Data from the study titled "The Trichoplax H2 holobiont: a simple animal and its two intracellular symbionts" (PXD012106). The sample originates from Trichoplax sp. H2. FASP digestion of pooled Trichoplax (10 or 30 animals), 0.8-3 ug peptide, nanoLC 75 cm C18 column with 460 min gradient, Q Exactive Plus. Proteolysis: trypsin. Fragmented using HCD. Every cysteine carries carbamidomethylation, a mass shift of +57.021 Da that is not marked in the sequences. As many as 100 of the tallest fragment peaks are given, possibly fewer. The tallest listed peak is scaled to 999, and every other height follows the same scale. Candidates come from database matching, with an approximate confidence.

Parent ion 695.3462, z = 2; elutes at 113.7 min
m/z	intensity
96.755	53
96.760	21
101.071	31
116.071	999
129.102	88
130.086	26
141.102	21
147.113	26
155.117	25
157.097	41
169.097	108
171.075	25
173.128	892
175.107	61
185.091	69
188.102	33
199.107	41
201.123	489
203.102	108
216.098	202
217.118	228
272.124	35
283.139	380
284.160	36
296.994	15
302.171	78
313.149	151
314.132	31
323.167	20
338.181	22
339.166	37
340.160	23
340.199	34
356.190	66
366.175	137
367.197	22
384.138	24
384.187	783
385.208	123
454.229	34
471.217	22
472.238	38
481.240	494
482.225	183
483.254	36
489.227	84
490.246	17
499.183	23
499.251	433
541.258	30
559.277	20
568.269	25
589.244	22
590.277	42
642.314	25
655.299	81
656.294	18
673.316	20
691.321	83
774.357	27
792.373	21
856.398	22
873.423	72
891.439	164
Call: TVTTSSTNVPANTP, high, 98%
Molecular formula: C57H96N16O24
Calculated mass: 1388.6783 Da
Mass error: -0.4 ppm
Intensity explained: 82%
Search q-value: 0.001
Ions assigned: 116.07 = y1 | 141.10 = int PA-CO | 169.10 = int PA | 173.13 = a2 | 175.11 = int TT-CO | 185.09 = int TT-H2O | 188.10 = int TN-CO | 199.11 = y2-H2O | 201.12 = b2 | 203.10 = int TT | 216.10 = int TN | 217.12 = y2 | 283.14 = int PAN | 284.16 = b3-H2O | 302.17 = b3 | 313.15 = y3-H2O | 314.13 = y3-NH3 | 384.19 = y4-H2O | 385.21 = b4-H2O | 472.24 = b5-H2O | 481.24 = y5-H2O | 482.23 = y5-NH3 | 490.25 = b5 | 499.25 = y5 | 559.28 = b6-H2O | 774.36 = b8-H2O | 792.37 = b8 | 873.42 = b9-H2O | 891.44 = b9